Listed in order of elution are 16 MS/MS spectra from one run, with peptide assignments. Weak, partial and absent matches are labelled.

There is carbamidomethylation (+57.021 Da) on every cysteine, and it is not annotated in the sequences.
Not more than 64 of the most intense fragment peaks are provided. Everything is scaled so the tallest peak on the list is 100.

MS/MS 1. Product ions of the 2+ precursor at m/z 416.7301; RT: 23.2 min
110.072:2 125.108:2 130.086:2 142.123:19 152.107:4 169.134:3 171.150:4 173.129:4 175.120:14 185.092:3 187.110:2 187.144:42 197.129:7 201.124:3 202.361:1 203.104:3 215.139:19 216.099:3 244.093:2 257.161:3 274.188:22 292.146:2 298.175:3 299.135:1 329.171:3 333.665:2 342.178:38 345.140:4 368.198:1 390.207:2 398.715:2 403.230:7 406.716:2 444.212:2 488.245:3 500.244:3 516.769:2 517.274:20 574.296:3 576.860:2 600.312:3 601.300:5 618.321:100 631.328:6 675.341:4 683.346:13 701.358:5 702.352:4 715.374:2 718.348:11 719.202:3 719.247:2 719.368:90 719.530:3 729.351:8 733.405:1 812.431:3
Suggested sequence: LTTDQVR [0.85]
Matched intensity: 66%
Backbone bonds with an ion: 5 of 6
Stretches of unproven order: D4-Q5
Peaks accounted for: y1 at 175.120; int. TT-H2O at 185.092; a2 at 187.144; b2-H2O at 197.129; int. TT at 203.104; b2 at 215.139; int. DQ-CO at 216.099; int. DQ at 244.093; y2-NH3 at 257.161; y2 at 274.188; b3-H2O at 298.175; int. TDQ at 345.140; int. TDQV at 444.212; y4-NH3 at 500.244; y4 at 517.274; y5-H2O at 600.312; y5-NH3 at 601.300; y5 at 618.321; y6-H2O at 701.358; y6 at 719.368

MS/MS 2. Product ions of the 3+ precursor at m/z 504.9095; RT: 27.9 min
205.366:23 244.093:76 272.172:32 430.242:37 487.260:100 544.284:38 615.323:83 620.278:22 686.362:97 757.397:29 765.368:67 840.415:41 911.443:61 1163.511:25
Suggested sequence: ADQANANAAAANSAPR [0.90]
Matched intensity: 53%
Backbone bonds with an ion: 6 of 15
Stretches of unproven order: A1-A8, S13-A14, P15-R16
Peaks accounted for: int. DQ at 244.093; y2 at 272.172; y4 at 430.242; y5 at 544.284; y6 at 615.323; y7 at 686.362; y8 at 757.397

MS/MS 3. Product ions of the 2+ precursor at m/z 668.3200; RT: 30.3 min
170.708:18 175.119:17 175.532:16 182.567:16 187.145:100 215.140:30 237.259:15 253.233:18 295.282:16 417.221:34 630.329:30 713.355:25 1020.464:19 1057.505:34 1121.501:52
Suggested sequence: TLTDQM[Oxidation]NVNQR [0.90]
Matched intensity: 72%
Backbone bonds with an ion: 5 of 10
Stretches of unproven order: T1-L2, D4-M6, N7-V8, N9-Q10
Peaks accounted for: y1 at 175.119; a2 at 187.145; b2 at 215.140; y3 at 417.221; y5 at 630.329; y8 at 1020.464; y9-CH4SO at 1057.505; y9 at 1121.501

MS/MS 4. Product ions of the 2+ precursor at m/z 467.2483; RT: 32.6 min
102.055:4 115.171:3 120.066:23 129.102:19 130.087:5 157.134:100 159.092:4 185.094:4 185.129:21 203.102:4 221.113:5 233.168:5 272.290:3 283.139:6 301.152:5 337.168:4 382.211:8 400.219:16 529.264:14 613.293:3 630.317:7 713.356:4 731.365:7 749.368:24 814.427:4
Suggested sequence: no peptide assigned

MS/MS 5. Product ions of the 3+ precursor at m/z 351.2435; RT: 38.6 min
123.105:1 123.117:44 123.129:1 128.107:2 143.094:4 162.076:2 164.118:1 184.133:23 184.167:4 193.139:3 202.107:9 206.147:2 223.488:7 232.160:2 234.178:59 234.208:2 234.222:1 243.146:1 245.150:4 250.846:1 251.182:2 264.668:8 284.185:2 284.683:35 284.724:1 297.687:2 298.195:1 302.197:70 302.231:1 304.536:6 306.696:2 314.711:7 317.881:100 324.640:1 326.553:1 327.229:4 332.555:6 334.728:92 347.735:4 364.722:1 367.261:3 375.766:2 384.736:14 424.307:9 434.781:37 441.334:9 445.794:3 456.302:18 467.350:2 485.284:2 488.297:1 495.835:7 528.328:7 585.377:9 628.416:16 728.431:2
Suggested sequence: unidentified

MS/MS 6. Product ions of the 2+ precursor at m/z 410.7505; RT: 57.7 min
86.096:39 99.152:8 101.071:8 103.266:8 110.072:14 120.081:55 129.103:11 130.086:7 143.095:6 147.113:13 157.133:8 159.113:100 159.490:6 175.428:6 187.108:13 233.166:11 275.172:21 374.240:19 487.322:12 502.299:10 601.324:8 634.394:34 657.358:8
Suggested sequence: SVFIVGAK [0.90]
Matched intensity: 76%
Backbone bonds with an ion: 5 of 7
Stretches of unproven order: S1-V2, G6-A7
Peaks accounted for: immonium L/I at 86.096; immonium F at 120.081; y1-H2O at 129.103; y1-NH3 at 130.086; y1 at 147.113; a2 at 159.113; b2 at 187.108; y3 at 275.172; y4 at 374.240; y5 at 487.322; y6 at 634.394

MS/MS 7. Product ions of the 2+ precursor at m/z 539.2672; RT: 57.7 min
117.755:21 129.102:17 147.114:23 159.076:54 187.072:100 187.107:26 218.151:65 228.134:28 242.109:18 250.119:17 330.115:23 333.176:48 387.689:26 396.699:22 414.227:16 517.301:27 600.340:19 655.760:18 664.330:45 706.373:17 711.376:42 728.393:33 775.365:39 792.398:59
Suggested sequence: DAVQM[Oxidation]ALDAK [0.98]
Matched intensity: 75%
Backbone bonds with an ion: 7 of 9
Stretches of unproven order: D1-A2, A6-L7
Peaks accounted for: y1-H2O at 129.102; y1 at 147.114; a2 at 159.076; b2 at 187.072; y2 at 218.151; int. VQ at 228.134; y3 at 333.176; y7-H2O²⁺ at 387.689; y7²⁺ at 396.699; y5 at 517.301; y6-CH4SO at 600.340; y6 at 664.330; y7-CH4SO at 728.393; y7-NH3 at 775.365; y7 at 792.398

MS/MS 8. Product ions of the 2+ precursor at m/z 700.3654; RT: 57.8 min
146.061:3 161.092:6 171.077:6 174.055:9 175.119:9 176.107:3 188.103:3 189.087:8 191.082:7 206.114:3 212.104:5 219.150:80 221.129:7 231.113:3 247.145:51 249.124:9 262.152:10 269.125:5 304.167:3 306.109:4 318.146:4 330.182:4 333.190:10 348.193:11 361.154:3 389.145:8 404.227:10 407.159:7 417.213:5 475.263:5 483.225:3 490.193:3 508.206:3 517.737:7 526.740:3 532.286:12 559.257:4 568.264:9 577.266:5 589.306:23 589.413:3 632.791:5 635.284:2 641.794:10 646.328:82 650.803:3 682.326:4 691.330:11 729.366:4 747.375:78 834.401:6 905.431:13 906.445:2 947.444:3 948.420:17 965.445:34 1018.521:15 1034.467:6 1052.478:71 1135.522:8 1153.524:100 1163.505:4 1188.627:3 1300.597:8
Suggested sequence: NPGIIASGVDETAR [0.65]
Peaks accounted for: y1 at 175.119; b2 at 212.104; b3 at 269.125; y3-NH3 at 330.182; y7-H2O at 729.366; y7 at 747.375; y8 at 834.401; y9 at 905.431; y10 at 1018.521; y12 at 1188.627

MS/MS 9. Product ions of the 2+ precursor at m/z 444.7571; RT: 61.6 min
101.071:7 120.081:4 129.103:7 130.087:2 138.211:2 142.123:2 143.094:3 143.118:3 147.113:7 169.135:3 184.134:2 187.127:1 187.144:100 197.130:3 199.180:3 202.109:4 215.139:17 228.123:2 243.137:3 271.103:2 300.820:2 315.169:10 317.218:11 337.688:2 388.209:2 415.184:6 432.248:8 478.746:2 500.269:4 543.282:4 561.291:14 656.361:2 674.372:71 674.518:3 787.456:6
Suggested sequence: TLLEDGLK [0.98]
Matched intensity: 80%
Backbone bonds with an ion: 6 of 7
Stretches of unproven order: G6-L7
Peaks accounted for: y1-H2O at 129.103; y1-NH3 at 130.087; y1 at 147.113; a2 at 187.144; b2-H2O at 197.130; b2 at 215.139; y3 at 317.218; y6²⁺ at 337.688; int. LEDG at 415.184; y4 at 432.248; y5-H2O at 543.282; y5 at 561.291; y6-H2O at 656.361; y6 at 674.372; y7 at 787.456

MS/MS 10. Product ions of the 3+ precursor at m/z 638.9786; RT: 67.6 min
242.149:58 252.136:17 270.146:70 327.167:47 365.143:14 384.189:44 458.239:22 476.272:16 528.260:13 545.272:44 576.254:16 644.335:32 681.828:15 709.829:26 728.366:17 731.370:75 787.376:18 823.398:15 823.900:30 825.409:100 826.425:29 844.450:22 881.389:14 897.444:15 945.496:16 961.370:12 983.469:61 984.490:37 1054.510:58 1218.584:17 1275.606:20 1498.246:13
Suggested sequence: [Acetyl]-AGVGGIGSGYASAPHDTVEK [0.90]
Matched intensity: 56%
Backbone bonds with an ion: 9 of 19
Stretches of unproven order: A1-V3, G7-Y10, S12-A13, H15-D16, T17-K20
Peaks accounted for: a3 at 242.149; b3-H2O at 252.136; b3 at 270.146; b4 at 327.167; b5 at 384.189; y4 at 476.272; y14²⁺ at 709.829; y6 at 728.366; y17²⁺ at 823.398; y17²⁺ iso1 at 823.900; y7 at 825.409; y9 at 983.469; y10 at 1054.510

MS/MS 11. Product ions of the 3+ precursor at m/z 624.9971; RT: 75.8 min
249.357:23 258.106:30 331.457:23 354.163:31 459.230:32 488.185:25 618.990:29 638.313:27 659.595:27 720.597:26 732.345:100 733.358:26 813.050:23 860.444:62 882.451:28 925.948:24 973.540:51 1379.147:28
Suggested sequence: QELADVMLIKPETSGNK [0.90]
Matched intensity: 63%
Backbone bonds with an ion: 4 of 16
Stretches of unproven order: Q1-E2, L3-L8, P11-K17
Peaks accounted for: b2 at 258.106; b3-NH3 at 354.163; int. DVML at 459.230; precursor-H2O³⁺ at 618.990; b6-H2O at 638.313; y7 at 732.345; y8 at 860.444; b8-H2O at 882.451; y9 at 973.540

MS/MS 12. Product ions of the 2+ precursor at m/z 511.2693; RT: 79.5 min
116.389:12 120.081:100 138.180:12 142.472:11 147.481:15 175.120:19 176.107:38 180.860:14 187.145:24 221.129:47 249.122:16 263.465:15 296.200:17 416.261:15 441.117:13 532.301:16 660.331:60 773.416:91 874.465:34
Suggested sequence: FTLEDLQR [0.95]
Matched intensity: 67%
Backbone bonds with an ion: 5 of 7
Stretches of unproven order: E4-D5, L6-Q7
Peaks accounted for: immonium F at 120.081; y1 at 175.120; a2 at 221.129; b2 at 249.122; y3 at 416.261; y5 at 660.331; y6 at 773.416; y7 at 874.465

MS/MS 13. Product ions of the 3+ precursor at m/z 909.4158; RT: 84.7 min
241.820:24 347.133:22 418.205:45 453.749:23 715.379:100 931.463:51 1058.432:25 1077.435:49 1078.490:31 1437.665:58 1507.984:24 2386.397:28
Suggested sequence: VTDM[Oxidation]NAQADDLVSSGQFDTPSIQDR [0.60]
Peaks accounted for: y3 at 418.205; y6 at 715.379; y8 at 931.463; b10 at 1077.435; y13 at 1437.665

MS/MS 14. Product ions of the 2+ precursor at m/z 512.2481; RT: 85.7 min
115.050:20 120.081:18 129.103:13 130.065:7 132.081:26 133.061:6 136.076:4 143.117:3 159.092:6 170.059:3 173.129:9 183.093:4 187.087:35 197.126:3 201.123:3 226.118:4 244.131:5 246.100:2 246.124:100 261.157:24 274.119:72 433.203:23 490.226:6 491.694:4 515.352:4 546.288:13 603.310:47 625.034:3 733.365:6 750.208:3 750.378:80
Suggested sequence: SWFGLGDNK [0.95]
Matched intensity: 72%
Backbone bonds with an ion: 5 of 8
Stretches of unproven order: S1-W2, G6-D7, N8-K9
Peaks accounted for: immonium F at 120.081; y1-H2O at 129.103; immonium W at 159.092; y2-NH3 at 244.131; a2 at 246.124; y2 at 261.157; b2 at 274.119; y4 at 433.203; y5 at 546.288; y6 at 603.310; y7 at 750.378

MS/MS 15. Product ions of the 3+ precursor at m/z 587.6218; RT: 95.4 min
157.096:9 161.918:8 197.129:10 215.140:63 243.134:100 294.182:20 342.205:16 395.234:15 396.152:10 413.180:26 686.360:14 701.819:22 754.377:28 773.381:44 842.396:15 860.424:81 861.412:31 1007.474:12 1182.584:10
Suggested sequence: none found

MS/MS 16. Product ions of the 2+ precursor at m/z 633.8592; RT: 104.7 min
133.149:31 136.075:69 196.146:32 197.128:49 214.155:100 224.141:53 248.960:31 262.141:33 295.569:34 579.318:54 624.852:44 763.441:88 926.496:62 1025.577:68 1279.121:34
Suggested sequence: QIVYAIFGLDK [0.95]
Matched intensity: 73%
Backbone bonds with an ion: 5 of 10
Stretches of unproven order: Q1-I2, A5-I6, F7-L9, D10-K11
Peaks accounted for: immonium Y at 136.075; a2 at 214.155; b2-H2O at 224.141; y2 at 262.141; y5 at 579.318; precursor-H2O²⁺ at 624.852; y7 at 763.441; y8 at 926.496; y9 at 1025.577

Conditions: The study's record names Ramazzottius varieornatus and Hypsibius exemplaris. Sample details: material: storage cells; treatment: starved 48 h. The protein sample was treated with trypsin for digestion. The measurements used Orbitrap Exploris 480 as the mass spectrometer and HCD for fragmentation.